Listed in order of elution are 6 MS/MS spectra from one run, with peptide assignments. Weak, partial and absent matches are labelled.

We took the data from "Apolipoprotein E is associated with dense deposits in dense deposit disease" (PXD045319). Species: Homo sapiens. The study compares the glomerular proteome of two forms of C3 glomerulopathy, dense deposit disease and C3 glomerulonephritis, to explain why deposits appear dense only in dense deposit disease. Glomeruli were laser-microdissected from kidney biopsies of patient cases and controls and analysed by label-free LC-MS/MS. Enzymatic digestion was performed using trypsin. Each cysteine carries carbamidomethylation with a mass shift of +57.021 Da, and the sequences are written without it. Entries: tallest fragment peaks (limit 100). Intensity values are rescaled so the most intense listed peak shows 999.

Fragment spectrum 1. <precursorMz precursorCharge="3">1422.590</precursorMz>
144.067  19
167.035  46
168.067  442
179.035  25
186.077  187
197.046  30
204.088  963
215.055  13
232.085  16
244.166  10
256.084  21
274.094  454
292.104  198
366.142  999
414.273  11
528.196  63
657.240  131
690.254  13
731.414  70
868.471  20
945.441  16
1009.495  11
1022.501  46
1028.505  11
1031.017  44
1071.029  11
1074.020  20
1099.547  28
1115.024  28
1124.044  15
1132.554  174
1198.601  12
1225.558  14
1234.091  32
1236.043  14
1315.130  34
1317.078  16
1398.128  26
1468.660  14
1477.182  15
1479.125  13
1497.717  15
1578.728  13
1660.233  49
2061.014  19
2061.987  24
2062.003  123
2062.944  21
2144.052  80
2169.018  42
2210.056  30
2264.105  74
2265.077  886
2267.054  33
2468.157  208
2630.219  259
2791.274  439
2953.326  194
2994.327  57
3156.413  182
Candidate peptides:
- FVQGN[Glycan:HexNAc4Hex5NeuAc2]STEVACHPGYGLPK, high, 90%
Elemental formula: C175H273N31O89S; Calculated monoisotopic mass: 4264.7510 Da; Bond coverage: 7 of 18
Identified fragments: 144.07 [oxonium HexNAc fragment]; 168.07 [oxonium HexNAc-2H2O]; 186.08 [oxonium HexNAc-H2O]; 204.09 [oxonium HexNAc]; 244.17 [y2]; 274.09 [oxonium NeuAc-H2O]; 292.10 [oxonium NeuAc]; 366.14 [oxonium HexHexNAc]; 414.27 [y4]; 528.20 [oxonium Hex2HexNAc]; 657.24 [oxonium HexHexNAcNeuAc]; 731.41 [y7]; 868.47 [y8]; 945.44 [b9-NH3]; 1028.51 [y9]; 1031.02 [Y0^2]; 1099.55 [y10]; 1132.55 [Y1^2]; 1198.60 [y11]; 1234.09 [Y2^2]; 1477.18 [Y5^2]; 1497.72 [y14-H2O]; 2061.01 [Y0]; 2264.11 [Y1]; 2791.27 [Y4]; 2953.33 [Y5]

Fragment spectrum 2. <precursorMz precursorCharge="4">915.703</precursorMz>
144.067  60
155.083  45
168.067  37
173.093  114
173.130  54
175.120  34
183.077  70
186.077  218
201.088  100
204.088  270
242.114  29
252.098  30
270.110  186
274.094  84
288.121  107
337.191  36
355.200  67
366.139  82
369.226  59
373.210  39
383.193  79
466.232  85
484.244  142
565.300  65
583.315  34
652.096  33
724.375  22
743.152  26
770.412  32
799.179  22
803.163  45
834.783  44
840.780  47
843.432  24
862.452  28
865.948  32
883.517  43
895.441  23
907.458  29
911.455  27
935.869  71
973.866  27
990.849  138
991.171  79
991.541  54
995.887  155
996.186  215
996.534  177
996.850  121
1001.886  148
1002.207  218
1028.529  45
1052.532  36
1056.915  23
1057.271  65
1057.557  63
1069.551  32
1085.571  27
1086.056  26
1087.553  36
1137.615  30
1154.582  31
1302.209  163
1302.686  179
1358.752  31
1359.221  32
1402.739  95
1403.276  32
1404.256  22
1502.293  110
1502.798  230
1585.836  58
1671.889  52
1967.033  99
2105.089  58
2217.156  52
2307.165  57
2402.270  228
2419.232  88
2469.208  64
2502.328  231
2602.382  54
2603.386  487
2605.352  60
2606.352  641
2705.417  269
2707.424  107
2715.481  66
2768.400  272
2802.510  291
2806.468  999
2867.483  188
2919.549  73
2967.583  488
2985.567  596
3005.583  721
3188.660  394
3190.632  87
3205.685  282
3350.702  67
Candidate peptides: no confident match

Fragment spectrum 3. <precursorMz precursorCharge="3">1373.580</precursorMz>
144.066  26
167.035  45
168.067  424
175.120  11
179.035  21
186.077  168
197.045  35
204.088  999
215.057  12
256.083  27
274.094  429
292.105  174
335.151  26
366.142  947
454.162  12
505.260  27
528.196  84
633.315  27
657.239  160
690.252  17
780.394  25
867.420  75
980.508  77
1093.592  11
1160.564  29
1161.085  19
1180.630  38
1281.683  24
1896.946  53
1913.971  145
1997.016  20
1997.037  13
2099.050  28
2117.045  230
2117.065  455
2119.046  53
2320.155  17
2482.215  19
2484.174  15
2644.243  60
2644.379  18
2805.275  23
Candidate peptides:
- LGYNAN[Glycan:HexNAc4Hex5NeuAc2]TSILSFQAVCR, high, 90%
Elemental formula: C167H268N30O87S; Calculated monoisotopic mass: 4117.7190 Da; Bond coverage: 10 of 16
Identified fragments: 144.07 [oxonium HexNAc fragment]; 168.07 [oxonium HexNAc-2H2O]; 175.12 [y1]; 186.08 [oxonium HexNAc-H2O]; 204.09 [oxonium HexNAc]; 274.09 [oxonium NeuAc-H2O]; 292.11 [oxonium NeuAc]; 335.15 [y2]; 366.14 [oxonium HexHexNAc]; 505.26 [y4]; 528.20 [oxonium Hex2HexNAc]; 633.32 [y5]; 657.24 [oxonium HexHexNAcNeuAc]; 780.39 [y6]; 867.42 [y7]; 980.51 [y8]; 1093.59 [y9]; 1160.56 [Y2^2]; 1180.63 [y10]; 1281.68 [y11]; 1913.97 [Y0]; 2117.05 [Y1]; 2320.16 [Y2]; 2482.22 [Y3]; 2644.24 [Y4]

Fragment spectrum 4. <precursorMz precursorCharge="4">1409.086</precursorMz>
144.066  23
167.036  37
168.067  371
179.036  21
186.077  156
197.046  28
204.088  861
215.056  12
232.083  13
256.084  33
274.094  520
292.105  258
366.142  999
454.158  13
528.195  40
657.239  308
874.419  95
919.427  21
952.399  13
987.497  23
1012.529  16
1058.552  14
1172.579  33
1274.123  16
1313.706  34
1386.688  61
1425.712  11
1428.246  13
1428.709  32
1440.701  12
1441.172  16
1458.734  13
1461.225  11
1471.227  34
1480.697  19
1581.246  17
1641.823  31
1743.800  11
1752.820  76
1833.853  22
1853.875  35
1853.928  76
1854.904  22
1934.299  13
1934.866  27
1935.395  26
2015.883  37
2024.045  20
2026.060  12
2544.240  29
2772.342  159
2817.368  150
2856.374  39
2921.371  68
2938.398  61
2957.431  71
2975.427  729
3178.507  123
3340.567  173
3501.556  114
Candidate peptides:
- N[Glycan:HexNAc5Hex6NeuAc3]ISDGFDGIPDNVDAALALPAHSYSGR, high, 90%
Elemental formula: C229H358N42O121; Calculated monoisotopic mass: 5632.3151 Da; Bond coverage: 8 of 26
Identified fragments: 144.07 [oxonium HexNAc fragment]; 168.07 [oxonium HexNAc-2H2O]; 186.08 [oxonium HexNAc-H2O]; 204.09 [oxonium HexNAc]; 274.09 [oxonium NeuAc-H2O]; 292.11 [oxonium NeuAc]; 366.14 [oxonium HexHexNAc]; 528.20 [oxonium Hex2HexNAc]; 657.24 [oxonium HexHexNAcNeuAc]; 874.42 [y8]; 919.43 [b9]; 987.50 [y9]; 1012.53 [y20^2]; 1058.55 [y10]; 1313.71 [y13]; 1386.69 [Y0^2]; 1428.71 [y14]; 1641.82 [y16]; 1853.93 [y18]; 2024.05 [y20]; 2772.34 [Y0]; 2975.43 [Y1]; 3178.51 [Y2]; 3340.57 [Y3]

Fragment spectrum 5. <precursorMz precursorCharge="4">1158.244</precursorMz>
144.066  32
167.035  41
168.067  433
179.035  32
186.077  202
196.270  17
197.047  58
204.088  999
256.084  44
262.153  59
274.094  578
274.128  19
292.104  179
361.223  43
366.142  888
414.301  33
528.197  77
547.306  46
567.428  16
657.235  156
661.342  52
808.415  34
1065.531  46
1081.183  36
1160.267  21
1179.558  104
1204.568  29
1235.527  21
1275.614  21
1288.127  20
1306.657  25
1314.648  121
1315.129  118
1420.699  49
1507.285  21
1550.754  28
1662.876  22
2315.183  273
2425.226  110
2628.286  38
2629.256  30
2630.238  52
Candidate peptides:
- M[Oxidation]LN[Glycan:HexNAc4Hex5NeuAc2]TSSLLEQLNEQFNWVSR, high, 90%
Elemental formula: C189H301N35O96S; Calculated monoisotopic mass: 4628.9468 Da; Bond coverage: 8 of 19
Identified fragments: 144.07 [oxonium HexNAc fragment]; 168.07 [oxonium HexNAc-2H2O]; 186.08 [oxonium HexNAc-H2O]; 204.09 [oxonium HexNAc]; 262.15 [y2]; 274.09 [oxonium NeuAc-H2O]; 292.10 [oxonium NeuAc]; 361.22 [y3]; 366.14 [oxonium HexHexNAc]; 528.20 [oxonium Hex2HexNAc]; 547.31 [y4]; 657.24 [oxonium HexHexNAcNeuAc]; 661.34 [y5]; 808.42 [y6]; 1065.53 [y8]; 1179.56 [y9]; 1275.61 [y10-NH3]; 1314.65 [Y1^2]; 1420.70 [y11]; 2425.23 [Y0]; 2628.29 [Y1]

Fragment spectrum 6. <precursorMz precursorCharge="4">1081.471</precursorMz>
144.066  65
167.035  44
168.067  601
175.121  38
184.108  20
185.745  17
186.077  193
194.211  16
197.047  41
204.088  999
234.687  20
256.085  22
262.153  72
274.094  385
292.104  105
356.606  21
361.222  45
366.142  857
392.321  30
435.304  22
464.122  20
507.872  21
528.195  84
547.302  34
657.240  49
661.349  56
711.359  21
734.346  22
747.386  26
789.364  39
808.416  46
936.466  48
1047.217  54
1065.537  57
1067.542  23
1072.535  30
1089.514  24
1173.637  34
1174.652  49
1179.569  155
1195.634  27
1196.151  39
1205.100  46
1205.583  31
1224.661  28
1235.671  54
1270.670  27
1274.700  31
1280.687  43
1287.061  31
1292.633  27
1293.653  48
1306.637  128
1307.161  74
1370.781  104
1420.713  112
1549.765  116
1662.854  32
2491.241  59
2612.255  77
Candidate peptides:
- MLN[Glycan:HexNAc4Hex5NeuAc1]TSSLLEQLNEQFNWVSR, high, 90%
Elemental formula: C178H284N34O87S; Calculated monoisotopic mass: 4321.8565 Da; Bond coverage: 12 of 19
Identified fragments: 144.07 [oxonium HexNAc fragment]; 168.07 [oxonium HexNAc-2H2O]; 175.12 [y1]; 186.08 [oxonium HexNAc-H2O]; 204.09 [oxonium HexNAc]; 262.15 [y2]; 274.09 [oxonium NeuAc-H2O]; 292.10 [oxonium NeuAc]; 361.22 [y3]; 366.14 [oxonium HexHexNAc]; 528.20 [oxonium Hex2HexNAc]; 547.30 [y4]; 657.24 [oxonium HexHexNAcNeuAc]; 661.35 [y5]; 808.42 [y6]; 936.47 [y7]; 1179.57 [y9]; 1205.10 [Y0^2]; 1292.63 [y10]; 1306.64 [Y1^2]; 1420.71 [y11]; 1549.77 [y12]; 1662.85 [y13]; 2612.26 [Y1]